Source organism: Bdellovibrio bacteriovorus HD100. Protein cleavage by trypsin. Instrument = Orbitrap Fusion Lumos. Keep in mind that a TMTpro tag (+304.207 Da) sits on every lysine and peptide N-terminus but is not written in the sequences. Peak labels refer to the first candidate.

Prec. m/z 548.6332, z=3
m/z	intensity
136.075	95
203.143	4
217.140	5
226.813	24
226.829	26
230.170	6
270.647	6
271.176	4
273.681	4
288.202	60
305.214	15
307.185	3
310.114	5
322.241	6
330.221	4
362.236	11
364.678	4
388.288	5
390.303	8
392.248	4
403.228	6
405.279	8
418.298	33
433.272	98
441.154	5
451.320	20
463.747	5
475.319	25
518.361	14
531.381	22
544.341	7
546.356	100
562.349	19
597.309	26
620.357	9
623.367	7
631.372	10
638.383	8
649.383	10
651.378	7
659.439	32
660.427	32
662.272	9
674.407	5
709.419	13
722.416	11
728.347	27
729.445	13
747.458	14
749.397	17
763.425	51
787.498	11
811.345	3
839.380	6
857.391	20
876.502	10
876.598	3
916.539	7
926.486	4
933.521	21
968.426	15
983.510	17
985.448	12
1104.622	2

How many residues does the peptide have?
It contains 11 residues.

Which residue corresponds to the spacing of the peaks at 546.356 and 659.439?
Gap 113.083: leucine or isoleucine (L/I), residue mass 113.084.

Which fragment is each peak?
y2 +LR 288.202
y3 +D 403.228
y4²⁺ +H 270.647
y5 +G 597.309
y6 +M 728.347
y6²⁺ 364.678
y7 +E 857.391
y8 +Q 985.448
b1 +Q 433.272
b2 +L 546.356
b3 +L 659.439
b4 +Q 787.498
b5 +E 916.539
y2-NH3 271.176
y7-H2O 839.380
y8-NH3 968.426
a1 405.279
a2 518.361
internal GHD 310.114
internal MGHD 441.154
whole tag 305.214

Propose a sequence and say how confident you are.
1) QLLQEMGHDLR, secure

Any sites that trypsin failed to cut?
None present.

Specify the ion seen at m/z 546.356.
Identity of m/z 546.356: b2 - the first 2 residues (QL), charge 1+.